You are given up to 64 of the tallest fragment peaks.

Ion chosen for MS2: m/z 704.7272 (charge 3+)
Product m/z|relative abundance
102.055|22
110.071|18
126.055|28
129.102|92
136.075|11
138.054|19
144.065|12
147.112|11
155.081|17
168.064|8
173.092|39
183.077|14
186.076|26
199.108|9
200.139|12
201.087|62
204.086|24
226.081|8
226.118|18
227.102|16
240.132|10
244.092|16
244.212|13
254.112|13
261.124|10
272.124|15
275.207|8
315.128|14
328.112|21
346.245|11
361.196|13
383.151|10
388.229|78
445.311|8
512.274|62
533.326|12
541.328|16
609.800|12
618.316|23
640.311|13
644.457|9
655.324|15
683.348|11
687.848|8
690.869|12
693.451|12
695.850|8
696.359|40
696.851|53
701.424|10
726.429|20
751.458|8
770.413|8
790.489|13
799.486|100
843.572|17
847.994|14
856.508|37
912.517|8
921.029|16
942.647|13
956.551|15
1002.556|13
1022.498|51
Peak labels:
147.112: y1
275.207: y2
346.245: y3
445.311: y4
843.572: y8
942.647: y9
693.451: y13++
799.486: y15++
856.508: y16++
921.029: y17++
956.551: y18++
201.087: b2
272.124: b3
129.102: y1-H2O
790.489: y15-H2O++
847.994: y16-NH3++
912.517: y17-NH3++
183.077: b2-H2O
254.112: b3-H2O
383.151: b4-H2O
102.055: a1
173.092: a2
315.128: int(AEN)
328.112: int(PDD)
Sequence: EAAENPDDVTKVAKAKVAKK
Confidence: 99%
Chemical formula: C91H158N26O31; Calculated monoisotopic mass: 2111.1586 Da; Mass error: +0.5 ppm; Share of listed intensity explained: 43%; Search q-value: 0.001; Protein match: 60S ribosomal protein L13 (LOC103506989, Q0PXV2); Protein positions: 202-221; Protein's organism: Diaphorina citri

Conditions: Organism(s): Diaphorina citri. Peptides analyzed as is, no protease digest. The spectra were recorded on Orbitrap Fusion Lumos.